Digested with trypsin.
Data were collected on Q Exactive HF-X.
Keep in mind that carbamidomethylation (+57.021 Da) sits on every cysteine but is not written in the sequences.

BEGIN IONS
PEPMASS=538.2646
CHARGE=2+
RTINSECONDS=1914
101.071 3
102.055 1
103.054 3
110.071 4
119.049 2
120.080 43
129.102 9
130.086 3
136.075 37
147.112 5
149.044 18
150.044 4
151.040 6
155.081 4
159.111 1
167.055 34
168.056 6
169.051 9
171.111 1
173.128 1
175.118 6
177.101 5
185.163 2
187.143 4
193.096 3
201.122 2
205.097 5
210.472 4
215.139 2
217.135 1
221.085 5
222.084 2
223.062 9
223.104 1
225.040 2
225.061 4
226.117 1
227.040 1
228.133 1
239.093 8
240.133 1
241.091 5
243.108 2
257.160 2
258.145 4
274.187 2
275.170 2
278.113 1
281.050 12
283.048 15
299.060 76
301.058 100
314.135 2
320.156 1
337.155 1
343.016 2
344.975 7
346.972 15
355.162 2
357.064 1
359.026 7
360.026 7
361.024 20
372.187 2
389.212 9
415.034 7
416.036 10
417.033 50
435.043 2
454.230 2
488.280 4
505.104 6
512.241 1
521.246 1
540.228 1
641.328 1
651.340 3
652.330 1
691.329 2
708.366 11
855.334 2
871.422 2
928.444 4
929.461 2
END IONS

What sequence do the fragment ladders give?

The uncharged mass of the precursor at m/z 538.2646 (2+) is 1074.515 Da.

Stepping through the y ions from the C-terminus, beginning from water plus a proton (19.018):
y1 147.112: +128.094 = K
y2 275.170: +128.058 = Q
y3 389.212: +114.042 = N
y4 488.280: +99.068 = V
y5 651.340: +163.060 = Y
y6 708.366: +57.026 = G
y7 871.422: +163.056 = Y
y8 928.444: +57.022 = G
Spacing between the final y ion and MH+: 147.08 = F

The match is FGYGYVNQK (calculated mass 1074.513 Da).

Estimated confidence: secure
Peaks accounted for: immonium F 120.08; immonium Y 136.08; y6 708.37; y3 389.21; y1-H2O 129.10; a2 177.10; y1 147.11; b2 205.10; y8 928.44; y4 488.28; y2-NH3 258.15; y1-NH3 130.09; y5 651.34; immonium Q 101.07; y3-NH3 372.19; y2 275.17; y7 871.42; y2-H2O 257.16; y6-NH3 691.33; int GYV 320.16; int GYG 278.11